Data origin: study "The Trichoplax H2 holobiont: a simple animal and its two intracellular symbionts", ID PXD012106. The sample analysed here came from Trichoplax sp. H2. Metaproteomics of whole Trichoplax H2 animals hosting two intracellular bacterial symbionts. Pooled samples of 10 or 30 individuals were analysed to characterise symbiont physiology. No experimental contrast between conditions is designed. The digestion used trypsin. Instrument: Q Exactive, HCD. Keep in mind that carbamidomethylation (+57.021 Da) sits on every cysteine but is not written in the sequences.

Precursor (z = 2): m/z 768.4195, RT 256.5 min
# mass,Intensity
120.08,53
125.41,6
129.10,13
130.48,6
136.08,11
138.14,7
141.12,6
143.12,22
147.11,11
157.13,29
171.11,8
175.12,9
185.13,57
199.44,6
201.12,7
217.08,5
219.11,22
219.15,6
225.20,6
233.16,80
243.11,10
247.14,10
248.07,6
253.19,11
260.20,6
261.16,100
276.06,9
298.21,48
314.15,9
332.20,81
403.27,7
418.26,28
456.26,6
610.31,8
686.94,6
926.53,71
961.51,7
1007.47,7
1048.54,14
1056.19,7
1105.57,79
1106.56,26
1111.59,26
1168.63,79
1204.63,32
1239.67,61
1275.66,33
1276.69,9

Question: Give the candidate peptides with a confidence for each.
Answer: IFAVGSEDSIVTGLK
Assignment confidence: 99%

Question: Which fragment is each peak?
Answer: 147.11 = y1 | 260.20 = y2 | 418.26 = y4 | 961.51 = y9 | 1048.54 = y10 | 1105.57 = y11 | 1204.63 = y12 | 1275.66 = y13 | 261.16 = b2 | 332.20 = b3 | 129.10 = y1-H2O | 233.16 = a2 | 143.12 = internal AV-CO | 171.11 = internal AV | 201.12 = internal SI | 217.08 = internal SE | 219.11 = internal FA | 120.08 = F immonium
Probable co-eluting peptide: ALIAGGGAPEIEVALR, 2+, precursor 768.94. Ions: 175.12 = y1 | 185.13 = b2 | 298.21 = b3 | 926.53 = y8 | 1168.63 = y12 | 1239.67 = y13